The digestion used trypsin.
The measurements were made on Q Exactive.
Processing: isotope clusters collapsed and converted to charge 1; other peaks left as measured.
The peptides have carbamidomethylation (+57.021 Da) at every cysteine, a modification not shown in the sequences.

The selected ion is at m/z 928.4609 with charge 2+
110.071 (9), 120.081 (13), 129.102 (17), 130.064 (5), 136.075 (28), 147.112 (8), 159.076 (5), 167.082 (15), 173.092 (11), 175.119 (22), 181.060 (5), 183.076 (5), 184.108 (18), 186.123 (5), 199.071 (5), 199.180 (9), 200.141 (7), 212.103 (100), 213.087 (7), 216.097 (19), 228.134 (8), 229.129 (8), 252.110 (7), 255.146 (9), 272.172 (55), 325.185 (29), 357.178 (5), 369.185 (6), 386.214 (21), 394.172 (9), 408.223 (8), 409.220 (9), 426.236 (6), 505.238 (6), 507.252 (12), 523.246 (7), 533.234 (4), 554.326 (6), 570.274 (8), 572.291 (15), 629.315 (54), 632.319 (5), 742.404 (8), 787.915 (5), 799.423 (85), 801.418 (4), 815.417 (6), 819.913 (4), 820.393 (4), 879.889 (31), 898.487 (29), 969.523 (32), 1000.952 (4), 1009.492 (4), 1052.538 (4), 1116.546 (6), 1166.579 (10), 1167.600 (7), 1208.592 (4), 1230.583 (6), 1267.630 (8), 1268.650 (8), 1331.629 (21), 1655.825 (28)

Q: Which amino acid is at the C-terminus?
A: The residue is arginine (R).

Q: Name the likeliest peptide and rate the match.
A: EAPNLTNM[Oxidation]AVGLGWNPR
Probability correct: 99%

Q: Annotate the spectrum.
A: 173.092 (a2); 175.119 (y1); 183.076 (b2-H2O); 184.108 (internal-PN-CO); 200.141 (internal-NL-CO); 212.103 (internal-PN); 216.097 (internal-TN); 228.134 (internal-NL); 255.146 (y2-NH3); 272.172 (y2); 325.185 (internal-PNL); 369.185 (y3-NH3); 386.214 (y3); 394.172 (b4-H2O); 426.236 (internal-PNLT); 507.252 (b5-H2O); 572.291 (y4); 629.315 (y5); 742.404 (y6); 799.423 (y7); 819.913 (y15-NH3 2+); 898.487 (y8); 969.523 (y9); 1116.546 (y10); 1655.825 (y15)

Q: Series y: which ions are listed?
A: y1, y2, y3, y4, y5, y6, y7, y8, y9, y10 and y15.

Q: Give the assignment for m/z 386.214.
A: m/z 386.214: y3, the last 3 residues (NPR), charge 1+.

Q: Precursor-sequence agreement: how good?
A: The computed m/z is 928.4596; the error is therefore +1.4 ppm.

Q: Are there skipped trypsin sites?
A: No.